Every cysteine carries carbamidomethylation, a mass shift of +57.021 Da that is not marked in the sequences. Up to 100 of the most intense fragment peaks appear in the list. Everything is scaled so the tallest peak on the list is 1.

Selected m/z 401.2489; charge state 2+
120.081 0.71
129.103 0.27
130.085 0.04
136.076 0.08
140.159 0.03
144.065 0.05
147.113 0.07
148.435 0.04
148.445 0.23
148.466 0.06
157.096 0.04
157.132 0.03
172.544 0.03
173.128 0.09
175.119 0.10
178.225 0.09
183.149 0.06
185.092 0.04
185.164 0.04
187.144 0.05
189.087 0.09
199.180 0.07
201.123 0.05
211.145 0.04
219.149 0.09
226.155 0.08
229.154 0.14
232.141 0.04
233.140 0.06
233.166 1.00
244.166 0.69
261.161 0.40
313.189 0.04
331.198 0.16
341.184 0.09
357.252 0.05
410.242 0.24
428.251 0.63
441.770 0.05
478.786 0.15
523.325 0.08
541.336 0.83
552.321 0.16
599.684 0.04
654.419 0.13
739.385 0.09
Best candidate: FIIPSPK, probability 99%
Formula: C40H64N8O9; Monoisotopic mass: 800.4796 Da; Precursor mass error: +4.5 ppm; Explained intensity: 72%; Backbone bonds with an ion: 6 of 6
Peaks accounted for:
  147.113 y1
  244.166 y2
  331.198 y3
  428.251 y4
  541.336 y5
  654.419 y6
  261.161 b2
  129.103 y1-H2O
  130.085 y1-NH3
  226.155 y2-H2O
  313.189 y3-H2O
  410.242 y4-H2O
  523.325 y5-H2O
  233.166 a2
  157.096 PS-CO internal
  183.149 IP-CO internal
  185.092 PS internal
  211.145 IP internal
  120.081 immonium F

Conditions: The proteins underwent trypsin digestion. Spectra were recorded on Orbitrap Fusion Lumos using HCD fragmentation.